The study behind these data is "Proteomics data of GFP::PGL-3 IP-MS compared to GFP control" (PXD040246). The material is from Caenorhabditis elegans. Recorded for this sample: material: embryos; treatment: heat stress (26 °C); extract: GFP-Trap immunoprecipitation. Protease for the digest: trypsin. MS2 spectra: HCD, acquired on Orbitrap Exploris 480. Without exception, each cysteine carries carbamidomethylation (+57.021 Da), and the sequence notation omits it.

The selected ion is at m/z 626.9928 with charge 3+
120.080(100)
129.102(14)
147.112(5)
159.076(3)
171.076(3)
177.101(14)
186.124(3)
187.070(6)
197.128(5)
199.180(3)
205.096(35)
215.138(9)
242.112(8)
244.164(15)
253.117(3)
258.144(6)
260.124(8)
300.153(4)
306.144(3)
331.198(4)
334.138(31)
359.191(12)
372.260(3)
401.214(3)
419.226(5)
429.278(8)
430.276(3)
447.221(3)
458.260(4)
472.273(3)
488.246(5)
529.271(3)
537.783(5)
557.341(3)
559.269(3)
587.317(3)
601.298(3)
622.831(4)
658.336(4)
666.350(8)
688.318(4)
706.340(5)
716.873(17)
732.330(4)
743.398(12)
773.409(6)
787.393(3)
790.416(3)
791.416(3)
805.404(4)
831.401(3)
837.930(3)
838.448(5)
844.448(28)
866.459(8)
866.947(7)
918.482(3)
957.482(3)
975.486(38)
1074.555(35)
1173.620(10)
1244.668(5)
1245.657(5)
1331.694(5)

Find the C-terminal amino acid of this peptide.
That is lysine (K).

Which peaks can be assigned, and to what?
- 147.11: y1 +K
- 244.16: y2 +P
- 372.26: y3 +K
- 429.28: y4 +G
- 557.34: y5 +Q
- 743.40: y7 +DA
- 844.45: y8 +T
- 975.49: y9 +M
- 488.25: y9++
- 1074.56: y10 +V
- 537.78: y10++
- 1173.62: y11 +V
- 587.32: y11++
- 1244.67: y12 +A
- 622.83: y12++
- 1331.69: y13 +S
- 666.35: y13++
- 716.87: y14++ +T
- 773.41: y15++ +I
- 837.93: y16++ +E
- 866.46: y17++ +G
- 205.10: b2 +FG
- 334.14: b3 +E
- 447.22: b4 +I
- 706.34: b7 +TSA
- 805.40: b8 +V
- 129.10: y1-H2O
- 957.48: y9-H2O
- 529.27: y10-NH3++
- 688.32: b7-H2O
- 787.39: b8-H2O
- 177.10: a2
- 306.14: a3
- 419.23: a4
- 159.08: internal SA
- 186.12: internal GK
- 187.07: internal GE
- 197.13: internal IT-H2O
- 215.14: internal IT
- 242.11: internal TSA-H2O
- 258.14: internal SAV
- 260.12: internal TSA
- 300.15: internal GEI
- 359.19: internal TSAV
- 120.08: immonium F

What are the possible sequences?
FGEITSAVVMTDAQGKPK [0.99]

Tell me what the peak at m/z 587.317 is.
The ion y11++ gives the peak at m/z 587.317; it corresponds to the last 11 residues (VVMTDAQGKPK), charge 2+.

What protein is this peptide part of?
Polyadenylate-binding protein (pab-2, Q19579), residues 261 to 278.